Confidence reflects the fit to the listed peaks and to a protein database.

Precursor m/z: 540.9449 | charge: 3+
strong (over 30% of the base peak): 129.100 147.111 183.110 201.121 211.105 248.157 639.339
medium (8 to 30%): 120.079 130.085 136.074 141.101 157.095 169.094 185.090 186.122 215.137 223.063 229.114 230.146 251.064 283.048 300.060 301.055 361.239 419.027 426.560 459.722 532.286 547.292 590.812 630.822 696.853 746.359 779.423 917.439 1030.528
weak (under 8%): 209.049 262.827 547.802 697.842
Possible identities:
1) EVDPSGDRTFGVLTK (confidence 90%)
Molecular formula: C70H113N19O25; Calculated monoisotopic mass: 1619.8155 Da; Precursor error: -1.6 ppm; Explained intensity: 61%; Bonds covered: 7 of 14; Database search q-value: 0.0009; Order not shown by the fragments: E1-V2, G6-V12
Assigned peaks: immonium F = 120.079, y1-H2O = 129.100, y1-NH3 = 130.085, y1 = 147.111, int GV = 157.095, int PS = 185.090, a2 = 201.121, b2-H2O = 211.105, int LT = 215.137, b2 = 229.114, y2-H2O = 230.146, y2 = 248.157, y3 = 361.239, y12 3+ = 426.560, y10 2+ = 547.292, y11 2+ = 590.812, y12-NH3 2+ = 630.822, y12 2+ = 639.339, y13 2+ = 696.853

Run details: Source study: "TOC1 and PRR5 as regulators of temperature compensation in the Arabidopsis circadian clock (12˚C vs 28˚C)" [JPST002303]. Species of origin: Arabidopsis thaliana. The study asks how the Arabidopsis circadian clock keeps a period near 24 h across ambient temperatures, focusing on the clock proteins TOC1 and PRR5 and their temperature-dependent degradation by the E3 ligase LKP2. These proteomics runs compare plants at 12 °C and 28 °C. The digest was prepared with trypsin. Peptides were fragmented with HCD and the spectra were recorded on Orbitrap Exploris 480.